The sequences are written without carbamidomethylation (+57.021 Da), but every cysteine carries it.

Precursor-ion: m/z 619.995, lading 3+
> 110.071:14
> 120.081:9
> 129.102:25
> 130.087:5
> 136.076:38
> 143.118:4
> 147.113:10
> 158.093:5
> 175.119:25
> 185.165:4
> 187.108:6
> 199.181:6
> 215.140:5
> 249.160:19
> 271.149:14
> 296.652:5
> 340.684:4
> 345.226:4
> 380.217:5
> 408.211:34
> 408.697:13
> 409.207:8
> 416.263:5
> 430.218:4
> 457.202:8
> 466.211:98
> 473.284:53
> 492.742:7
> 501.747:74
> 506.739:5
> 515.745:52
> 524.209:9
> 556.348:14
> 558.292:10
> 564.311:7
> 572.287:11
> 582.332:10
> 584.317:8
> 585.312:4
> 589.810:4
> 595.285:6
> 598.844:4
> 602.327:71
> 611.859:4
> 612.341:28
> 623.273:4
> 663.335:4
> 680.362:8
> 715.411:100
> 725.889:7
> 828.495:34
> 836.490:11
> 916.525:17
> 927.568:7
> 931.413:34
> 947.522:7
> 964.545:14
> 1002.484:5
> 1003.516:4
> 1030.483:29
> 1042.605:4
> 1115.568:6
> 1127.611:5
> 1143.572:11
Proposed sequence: GGRHPSAH[Oxidation]DVILEGAGLR (confidence 85%)
Modified residues: oxidation on H8 | Formula: C78H128N28O25 | Theoretical neutral mass: 1856.9605 Da | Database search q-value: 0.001 | Observed mass: 1856.963 Da | Residues the ladder does not order: G1-R3, P5-S6, G16-L17
Assigned peaks:
715.411 → y7
466.211 → b9^2
602.327 → y6
473.284 → y5
515.745 → b10^2
408.211 → b4
828.495 → y8
931.413 → b9
1030.483 → b10
175.119 → y1
110.071 → imm H
271.149 → b3
408.697 → b8^2
1143.572 → b11
572.287 → b11^2
524.209 → int(PSAH[Oxidation]D)
584.317 → y6-18
457.202 → b9-18^2
725.889 → y14^2
927.568 → y9
1115.568 → a11
380.217 → a4
296.652 → b6^2
1002.484 → a10
416.263 → y4
158.093 → y1-17
506.739 → b10-18^2
663.335 → b7
589.810 → y11-17^2
345.226 → y3

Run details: The sample analysed here came from Homo sapiens. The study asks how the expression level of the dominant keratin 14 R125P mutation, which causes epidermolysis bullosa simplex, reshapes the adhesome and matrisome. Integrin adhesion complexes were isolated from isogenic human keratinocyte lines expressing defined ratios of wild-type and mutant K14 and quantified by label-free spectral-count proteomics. Digestion of the proteins employed trypsin. Mass spectrometer used: Q Exactive HF.